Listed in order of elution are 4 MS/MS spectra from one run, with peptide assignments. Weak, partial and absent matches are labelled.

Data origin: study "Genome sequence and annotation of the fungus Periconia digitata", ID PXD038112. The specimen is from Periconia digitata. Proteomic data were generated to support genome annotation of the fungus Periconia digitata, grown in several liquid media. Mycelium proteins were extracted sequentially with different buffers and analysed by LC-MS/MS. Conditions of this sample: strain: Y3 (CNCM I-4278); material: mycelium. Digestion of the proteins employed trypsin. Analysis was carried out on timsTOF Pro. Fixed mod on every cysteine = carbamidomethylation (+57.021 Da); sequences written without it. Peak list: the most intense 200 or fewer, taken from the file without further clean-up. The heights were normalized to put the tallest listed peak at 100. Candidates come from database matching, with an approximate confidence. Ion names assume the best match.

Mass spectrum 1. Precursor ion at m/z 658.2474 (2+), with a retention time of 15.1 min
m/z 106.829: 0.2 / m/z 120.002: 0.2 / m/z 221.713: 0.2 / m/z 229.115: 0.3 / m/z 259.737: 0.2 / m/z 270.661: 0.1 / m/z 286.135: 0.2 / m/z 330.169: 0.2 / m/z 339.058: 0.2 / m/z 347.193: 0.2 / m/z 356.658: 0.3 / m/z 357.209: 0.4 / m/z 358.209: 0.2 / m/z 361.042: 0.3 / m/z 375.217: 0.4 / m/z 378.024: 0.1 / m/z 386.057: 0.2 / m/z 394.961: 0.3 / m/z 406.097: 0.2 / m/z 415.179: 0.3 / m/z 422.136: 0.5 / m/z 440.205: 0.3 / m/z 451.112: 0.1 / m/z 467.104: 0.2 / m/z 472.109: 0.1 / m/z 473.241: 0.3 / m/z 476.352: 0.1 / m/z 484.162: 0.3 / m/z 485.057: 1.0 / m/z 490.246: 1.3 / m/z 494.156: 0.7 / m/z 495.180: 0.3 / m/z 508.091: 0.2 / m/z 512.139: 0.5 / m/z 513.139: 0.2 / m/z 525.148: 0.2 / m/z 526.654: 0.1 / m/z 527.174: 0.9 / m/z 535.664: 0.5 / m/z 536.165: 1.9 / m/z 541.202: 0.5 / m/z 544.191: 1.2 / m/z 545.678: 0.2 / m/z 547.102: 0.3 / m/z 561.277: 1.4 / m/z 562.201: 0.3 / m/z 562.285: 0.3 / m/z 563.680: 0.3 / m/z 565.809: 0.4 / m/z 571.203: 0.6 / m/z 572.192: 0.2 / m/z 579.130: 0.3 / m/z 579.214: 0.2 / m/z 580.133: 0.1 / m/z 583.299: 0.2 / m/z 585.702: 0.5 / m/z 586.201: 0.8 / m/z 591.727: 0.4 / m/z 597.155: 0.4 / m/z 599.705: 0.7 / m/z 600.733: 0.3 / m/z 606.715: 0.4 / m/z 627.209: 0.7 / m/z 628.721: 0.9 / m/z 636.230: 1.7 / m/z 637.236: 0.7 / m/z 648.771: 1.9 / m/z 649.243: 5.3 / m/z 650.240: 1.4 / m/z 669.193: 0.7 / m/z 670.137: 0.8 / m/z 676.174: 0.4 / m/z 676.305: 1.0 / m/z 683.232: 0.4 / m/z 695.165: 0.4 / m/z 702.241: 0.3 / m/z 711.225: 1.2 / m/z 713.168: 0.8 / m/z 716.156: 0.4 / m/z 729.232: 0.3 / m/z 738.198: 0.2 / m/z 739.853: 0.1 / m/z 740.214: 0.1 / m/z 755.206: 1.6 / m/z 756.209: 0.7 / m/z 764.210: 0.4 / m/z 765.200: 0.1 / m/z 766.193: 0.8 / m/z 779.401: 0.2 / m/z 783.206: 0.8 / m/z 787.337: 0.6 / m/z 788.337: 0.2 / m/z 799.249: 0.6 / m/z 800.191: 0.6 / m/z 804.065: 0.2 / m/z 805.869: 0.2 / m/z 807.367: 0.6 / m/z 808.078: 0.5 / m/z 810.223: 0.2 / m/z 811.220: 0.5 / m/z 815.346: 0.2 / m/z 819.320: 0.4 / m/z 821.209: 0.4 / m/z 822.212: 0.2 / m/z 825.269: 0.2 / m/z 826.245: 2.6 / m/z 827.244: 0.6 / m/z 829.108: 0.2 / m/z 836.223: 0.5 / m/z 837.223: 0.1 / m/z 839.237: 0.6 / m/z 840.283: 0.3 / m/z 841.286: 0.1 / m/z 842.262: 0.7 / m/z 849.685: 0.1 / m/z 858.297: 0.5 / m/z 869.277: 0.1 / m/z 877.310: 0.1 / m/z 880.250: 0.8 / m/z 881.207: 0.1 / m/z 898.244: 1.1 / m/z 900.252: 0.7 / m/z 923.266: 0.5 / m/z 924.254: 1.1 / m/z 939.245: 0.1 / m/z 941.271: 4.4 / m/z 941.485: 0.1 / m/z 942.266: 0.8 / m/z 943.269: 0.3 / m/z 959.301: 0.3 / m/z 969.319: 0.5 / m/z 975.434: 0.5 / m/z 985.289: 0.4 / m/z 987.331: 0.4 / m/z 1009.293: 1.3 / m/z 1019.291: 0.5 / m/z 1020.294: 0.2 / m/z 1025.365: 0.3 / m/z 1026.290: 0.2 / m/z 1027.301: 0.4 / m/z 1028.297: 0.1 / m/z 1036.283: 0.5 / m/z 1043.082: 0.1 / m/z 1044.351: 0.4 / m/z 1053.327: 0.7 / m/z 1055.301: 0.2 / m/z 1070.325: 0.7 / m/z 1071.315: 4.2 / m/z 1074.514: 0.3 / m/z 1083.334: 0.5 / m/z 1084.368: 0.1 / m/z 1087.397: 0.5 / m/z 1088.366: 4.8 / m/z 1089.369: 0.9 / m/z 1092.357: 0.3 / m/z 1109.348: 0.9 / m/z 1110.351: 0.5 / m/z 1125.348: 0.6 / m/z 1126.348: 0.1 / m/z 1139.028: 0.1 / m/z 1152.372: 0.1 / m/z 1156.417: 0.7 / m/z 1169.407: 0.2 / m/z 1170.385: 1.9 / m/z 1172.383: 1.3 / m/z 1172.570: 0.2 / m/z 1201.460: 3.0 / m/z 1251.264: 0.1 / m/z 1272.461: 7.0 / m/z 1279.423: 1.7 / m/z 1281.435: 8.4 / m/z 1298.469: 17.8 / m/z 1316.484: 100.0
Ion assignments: {"375.217": "y(3)", "490.246": "y(4)", "561.277": "y(5)", "676.305": "y(6)", "544.191": "y(9)^2", "600.733": "y(10)^2", "229.115": "b(2)", "330.169": "b(3)", "755.206": "b(6)", "826.245": "b(7)", "941.271": "b(8)", "1070.325": "b(9)", "357.209": "y(3)-H2O", "969.319": "y(8)-NH3", "591.727": "y(10)-H2O^2", "923.266": "b(8)-H2O", "924.254": "b(8)-NH3", "1152.372": "b(10)-NH3", "649.243": "p-H2O^2", "358.209": "y(3)-H2O+i", "562.285": "y(5)+i", "756.209": "b(6)+i", "827.244": "b(7)+i", "942.266": "b(8)+i", "943.269": "b(8)+2i"}
Likeliest peptide: DITQEDADEVK, carrying an iron(III) ion in place of three protons (+52.911 Da) at an undetermined site
Reliability: tentative
Competing matches: nothing close

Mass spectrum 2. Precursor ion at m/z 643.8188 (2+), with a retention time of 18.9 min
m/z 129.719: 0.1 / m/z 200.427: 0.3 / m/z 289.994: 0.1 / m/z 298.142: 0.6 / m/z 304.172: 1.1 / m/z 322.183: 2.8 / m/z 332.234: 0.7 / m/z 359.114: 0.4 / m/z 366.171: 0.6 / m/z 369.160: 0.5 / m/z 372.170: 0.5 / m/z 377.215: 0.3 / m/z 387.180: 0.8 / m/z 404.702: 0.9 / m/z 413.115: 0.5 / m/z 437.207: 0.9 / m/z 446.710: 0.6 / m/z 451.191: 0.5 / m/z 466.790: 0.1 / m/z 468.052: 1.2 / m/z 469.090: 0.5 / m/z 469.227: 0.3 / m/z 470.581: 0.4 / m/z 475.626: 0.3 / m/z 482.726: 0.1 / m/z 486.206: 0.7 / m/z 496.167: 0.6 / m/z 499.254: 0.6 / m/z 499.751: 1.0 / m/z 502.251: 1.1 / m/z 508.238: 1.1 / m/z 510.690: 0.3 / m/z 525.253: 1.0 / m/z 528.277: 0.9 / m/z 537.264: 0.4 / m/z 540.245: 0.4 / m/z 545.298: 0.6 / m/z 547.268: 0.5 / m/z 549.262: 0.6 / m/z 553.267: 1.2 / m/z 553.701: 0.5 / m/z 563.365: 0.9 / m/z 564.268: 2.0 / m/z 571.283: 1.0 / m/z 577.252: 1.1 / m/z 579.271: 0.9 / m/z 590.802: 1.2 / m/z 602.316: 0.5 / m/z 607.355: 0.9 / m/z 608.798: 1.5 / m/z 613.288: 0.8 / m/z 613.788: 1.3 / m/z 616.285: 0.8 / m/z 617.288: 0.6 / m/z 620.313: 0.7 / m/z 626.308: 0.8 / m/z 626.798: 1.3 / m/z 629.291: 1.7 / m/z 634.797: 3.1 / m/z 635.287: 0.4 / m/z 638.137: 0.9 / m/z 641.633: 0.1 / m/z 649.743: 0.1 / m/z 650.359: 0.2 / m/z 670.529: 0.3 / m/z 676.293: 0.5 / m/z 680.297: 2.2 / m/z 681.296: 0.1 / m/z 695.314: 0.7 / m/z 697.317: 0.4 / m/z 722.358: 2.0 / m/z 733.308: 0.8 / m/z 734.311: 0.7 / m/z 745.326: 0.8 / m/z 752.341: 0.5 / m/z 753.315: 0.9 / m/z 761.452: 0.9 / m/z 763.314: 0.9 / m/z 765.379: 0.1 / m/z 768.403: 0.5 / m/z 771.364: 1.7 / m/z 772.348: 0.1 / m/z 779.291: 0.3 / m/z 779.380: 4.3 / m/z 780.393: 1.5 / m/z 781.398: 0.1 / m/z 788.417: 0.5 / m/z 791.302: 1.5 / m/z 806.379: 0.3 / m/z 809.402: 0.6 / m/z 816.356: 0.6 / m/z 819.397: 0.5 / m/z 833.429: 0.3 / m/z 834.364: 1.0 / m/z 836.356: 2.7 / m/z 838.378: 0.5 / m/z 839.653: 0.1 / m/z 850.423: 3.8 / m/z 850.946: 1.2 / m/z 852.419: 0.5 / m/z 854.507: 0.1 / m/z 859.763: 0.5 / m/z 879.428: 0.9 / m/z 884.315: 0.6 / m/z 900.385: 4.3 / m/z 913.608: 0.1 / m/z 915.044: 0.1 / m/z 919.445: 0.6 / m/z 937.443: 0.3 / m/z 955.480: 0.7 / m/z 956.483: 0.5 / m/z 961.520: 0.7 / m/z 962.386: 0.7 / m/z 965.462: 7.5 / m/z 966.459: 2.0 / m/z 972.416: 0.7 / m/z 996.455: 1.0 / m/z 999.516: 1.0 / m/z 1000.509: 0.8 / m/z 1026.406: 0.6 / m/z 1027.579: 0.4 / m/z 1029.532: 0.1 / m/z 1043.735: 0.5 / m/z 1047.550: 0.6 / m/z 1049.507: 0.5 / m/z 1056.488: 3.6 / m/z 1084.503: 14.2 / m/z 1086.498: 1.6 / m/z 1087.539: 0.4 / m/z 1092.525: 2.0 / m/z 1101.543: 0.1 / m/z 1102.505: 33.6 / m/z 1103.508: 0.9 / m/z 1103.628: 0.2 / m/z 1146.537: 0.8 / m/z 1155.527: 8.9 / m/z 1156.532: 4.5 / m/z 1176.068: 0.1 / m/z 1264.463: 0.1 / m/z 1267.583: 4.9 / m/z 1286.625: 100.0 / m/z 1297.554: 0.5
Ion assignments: {"722.358": "y(6)", "779.380": "y(7)", "850.423": "y(8)", "965.462": "y(9)", "1102.505": "y(10)", "322.183": "b(3)", "437.207": "b(4)", "508.238": "b(5)", "680.297": "b(7)", "404.702": "b(8)^2", "1084.503": "b(10)", "1155.527": "b(11)", "304.172": "b(3)-H2O", "937.443": "b(9)-H2O", "469.227": "b(9)-H2O^2", "1286.625": "p", "359.114": "internal-DAGD", "366.171": "internal-IHD", "681.296": "b(7)+i", "966.459": "y(9)+i", "1103.508": "y(10)+i", "1156.532": "b(11)+i"}
Likeliest peptide: AIHDAGDKFEAL
Reliability: firm
Competing matches: nothing close
Chemical formula: C57H87N15O19

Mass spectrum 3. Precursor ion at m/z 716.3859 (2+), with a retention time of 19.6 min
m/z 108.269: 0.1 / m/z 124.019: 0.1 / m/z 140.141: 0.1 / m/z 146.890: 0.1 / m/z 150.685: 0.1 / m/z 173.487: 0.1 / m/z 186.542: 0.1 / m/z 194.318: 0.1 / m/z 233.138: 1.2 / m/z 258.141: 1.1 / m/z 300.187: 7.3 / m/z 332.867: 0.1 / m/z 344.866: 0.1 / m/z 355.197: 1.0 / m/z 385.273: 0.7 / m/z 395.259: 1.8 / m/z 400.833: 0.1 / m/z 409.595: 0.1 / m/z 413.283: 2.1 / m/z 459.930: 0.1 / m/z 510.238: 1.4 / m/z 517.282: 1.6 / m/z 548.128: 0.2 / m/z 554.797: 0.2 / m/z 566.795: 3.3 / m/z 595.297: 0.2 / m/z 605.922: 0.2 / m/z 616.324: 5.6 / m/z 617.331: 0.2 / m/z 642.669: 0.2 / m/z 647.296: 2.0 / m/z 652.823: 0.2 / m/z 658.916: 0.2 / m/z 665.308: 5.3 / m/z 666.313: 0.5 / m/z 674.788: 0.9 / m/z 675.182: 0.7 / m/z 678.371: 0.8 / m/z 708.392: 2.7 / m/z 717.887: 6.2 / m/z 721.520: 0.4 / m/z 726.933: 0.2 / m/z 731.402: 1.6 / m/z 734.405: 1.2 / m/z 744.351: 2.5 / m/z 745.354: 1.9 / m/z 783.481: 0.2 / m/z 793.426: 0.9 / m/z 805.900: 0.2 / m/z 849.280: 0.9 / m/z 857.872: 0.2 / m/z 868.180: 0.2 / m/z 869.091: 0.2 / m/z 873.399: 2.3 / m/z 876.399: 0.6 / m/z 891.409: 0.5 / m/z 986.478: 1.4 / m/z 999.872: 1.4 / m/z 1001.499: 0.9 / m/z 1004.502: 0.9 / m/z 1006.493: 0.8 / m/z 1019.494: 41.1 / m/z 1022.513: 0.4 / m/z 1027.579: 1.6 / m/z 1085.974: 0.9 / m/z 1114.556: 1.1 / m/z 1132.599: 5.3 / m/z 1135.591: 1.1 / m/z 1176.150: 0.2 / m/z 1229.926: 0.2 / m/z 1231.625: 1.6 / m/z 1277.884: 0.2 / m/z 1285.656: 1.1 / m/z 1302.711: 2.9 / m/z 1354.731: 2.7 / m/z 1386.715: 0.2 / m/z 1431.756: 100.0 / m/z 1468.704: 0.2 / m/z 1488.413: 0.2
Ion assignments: {"665.308": "y(5)", "1019.494": "y(8)", "1132.599": "y(9)", "566.795": "y(9)^2", "1231.625": "y(10)", "616.324": "y(10)^2", "300.187": "b(3)", "413.283": "b(4)", "1027.579": "b(9)", "1285.656": "b(11)", "258.141": "y(2)-H2O", "647.296": "y(5)-H2O", "1001.499": "y(8)-H2O", "1114.556": "y(9)-H2O", "395.259": "b(4)-H2O", "1431.756": "p", "355.197": "internal-PEK", "744.351": "internal-PEKPYE", "666.313": "y(5)+i", "745.354": "internal-PEKPYE+i"}
Likeliest peptide: SLVLPEKPYEEK
Reliability: firm
Competing matches: nothing close
Chemical formula: C66H106N14O21

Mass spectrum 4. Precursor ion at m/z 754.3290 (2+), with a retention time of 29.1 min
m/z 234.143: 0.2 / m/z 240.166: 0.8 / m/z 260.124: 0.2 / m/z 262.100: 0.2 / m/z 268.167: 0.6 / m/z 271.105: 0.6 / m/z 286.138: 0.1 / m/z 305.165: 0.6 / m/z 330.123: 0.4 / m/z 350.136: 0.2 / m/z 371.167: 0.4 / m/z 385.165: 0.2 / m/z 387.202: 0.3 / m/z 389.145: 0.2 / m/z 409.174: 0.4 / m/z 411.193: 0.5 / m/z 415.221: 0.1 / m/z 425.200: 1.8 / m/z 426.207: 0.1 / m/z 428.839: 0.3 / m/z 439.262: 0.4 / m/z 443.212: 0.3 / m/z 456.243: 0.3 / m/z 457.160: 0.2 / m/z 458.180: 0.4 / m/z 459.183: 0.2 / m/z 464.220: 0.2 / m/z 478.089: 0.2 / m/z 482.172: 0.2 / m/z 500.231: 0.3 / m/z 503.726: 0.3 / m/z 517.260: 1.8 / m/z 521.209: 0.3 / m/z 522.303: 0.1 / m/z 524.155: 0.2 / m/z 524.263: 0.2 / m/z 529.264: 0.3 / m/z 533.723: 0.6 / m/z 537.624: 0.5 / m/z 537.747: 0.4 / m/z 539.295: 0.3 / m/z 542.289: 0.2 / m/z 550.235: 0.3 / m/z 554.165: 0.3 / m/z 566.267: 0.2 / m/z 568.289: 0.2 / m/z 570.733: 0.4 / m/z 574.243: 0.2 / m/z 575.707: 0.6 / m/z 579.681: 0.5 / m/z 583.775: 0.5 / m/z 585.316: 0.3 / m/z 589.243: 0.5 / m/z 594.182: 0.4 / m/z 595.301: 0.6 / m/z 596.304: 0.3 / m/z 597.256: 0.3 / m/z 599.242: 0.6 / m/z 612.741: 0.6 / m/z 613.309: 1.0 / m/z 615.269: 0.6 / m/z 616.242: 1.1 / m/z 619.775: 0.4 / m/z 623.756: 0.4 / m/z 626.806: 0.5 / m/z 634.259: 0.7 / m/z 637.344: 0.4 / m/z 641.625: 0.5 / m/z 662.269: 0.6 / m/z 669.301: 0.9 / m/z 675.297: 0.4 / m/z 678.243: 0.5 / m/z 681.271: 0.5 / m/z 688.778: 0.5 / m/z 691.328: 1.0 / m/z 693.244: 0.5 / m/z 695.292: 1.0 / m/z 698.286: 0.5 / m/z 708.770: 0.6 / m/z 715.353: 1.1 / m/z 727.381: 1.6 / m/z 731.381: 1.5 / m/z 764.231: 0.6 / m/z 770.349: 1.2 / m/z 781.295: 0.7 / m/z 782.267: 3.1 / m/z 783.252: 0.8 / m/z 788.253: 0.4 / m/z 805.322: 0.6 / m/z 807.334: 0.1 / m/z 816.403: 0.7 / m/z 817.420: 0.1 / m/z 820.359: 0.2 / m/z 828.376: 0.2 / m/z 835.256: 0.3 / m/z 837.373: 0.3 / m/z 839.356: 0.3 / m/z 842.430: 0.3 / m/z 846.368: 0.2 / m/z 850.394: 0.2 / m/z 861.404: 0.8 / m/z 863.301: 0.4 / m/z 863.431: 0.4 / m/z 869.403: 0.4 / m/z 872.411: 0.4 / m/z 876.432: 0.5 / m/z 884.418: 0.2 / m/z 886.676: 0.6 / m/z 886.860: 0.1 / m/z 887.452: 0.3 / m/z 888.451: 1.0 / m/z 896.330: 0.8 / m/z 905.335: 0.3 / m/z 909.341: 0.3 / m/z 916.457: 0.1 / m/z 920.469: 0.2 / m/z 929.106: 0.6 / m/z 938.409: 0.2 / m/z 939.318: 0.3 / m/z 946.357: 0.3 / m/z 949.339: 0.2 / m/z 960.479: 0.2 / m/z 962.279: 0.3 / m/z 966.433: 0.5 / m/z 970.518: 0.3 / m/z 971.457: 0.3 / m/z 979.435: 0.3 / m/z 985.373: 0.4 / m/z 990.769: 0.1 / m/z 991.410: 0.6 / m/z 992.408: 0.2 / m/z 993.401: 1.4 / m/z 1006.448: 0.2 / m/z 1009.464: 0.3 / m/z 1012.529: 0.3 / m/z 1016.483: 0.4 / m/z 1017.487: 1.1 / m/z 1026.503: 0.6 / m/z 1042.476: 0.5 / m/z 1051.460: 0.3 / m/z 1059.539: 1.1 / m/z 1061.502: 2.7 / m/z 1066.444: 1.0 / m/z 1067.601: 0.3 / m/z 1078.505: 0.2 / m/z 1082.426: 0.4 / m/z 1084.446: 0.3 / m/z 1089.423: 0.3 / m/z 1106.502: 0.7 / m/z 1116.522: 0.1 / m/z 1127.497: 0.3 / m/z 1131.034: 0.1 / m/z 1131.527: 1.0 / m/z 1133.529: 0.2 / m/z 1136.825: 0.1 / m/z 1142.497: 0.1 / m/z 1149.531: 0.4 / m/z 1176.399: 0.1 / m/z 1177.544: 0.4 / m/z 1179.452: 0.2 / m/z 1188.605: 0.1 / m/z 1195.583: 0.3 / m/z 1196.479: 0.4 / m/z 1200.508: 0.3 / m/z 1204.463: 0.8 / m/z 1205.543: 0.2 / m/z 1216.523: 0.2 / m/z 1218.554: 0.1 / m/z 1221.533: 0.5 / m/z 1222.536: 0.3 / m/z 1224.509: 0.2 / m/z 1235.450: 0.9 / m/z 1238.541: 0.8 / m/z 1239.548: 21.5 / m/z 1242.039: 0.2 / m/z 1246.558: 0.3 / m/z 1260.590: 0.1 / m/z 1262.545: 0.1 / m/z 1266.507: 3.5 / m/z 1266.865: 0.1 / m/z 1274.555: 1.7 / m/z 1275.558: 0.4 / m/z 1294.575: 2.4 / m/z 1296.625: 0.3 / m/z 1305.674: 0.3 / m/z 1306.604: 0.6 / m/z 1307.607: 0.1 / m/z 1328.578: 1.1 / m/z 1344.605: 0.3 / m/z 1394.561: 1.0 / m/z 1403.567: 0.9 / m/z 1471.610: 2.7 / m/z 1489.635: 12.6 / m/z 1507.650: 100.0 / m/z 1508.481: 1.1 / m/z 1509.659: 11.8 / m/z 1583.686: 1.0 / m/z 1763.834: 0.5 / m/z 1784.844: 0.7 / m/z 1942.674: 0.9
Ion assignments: {"234.143": "y(2)", "517.260": "y(5)", "782.267": "y(7)", "1394.561": "y(13)", "443.212": "b(4)", "500.231": "b(5)", "613.309": "b(6)", "991.410": "b(9)", "764.231": "y(7)-H2O", "589.243": "y(11)-NH3^2", "688.778": "y(13)-H2O^2", "425.200": "b(4)-H2O", "595.301": "b(6)-H2O", "415.221": "a(4)", "1507.650": "p", "426.207": "b(4)-H2O+i", "596.304": "b(6)-H2O+i", "992.408": "b(9)+i"}
Likeliest peptide: LEAEGILPDPDASK + an iron(III) ion in place of three protons (+52.911 Da) (site open)
Reliability: tentative
Competing matches: nothing close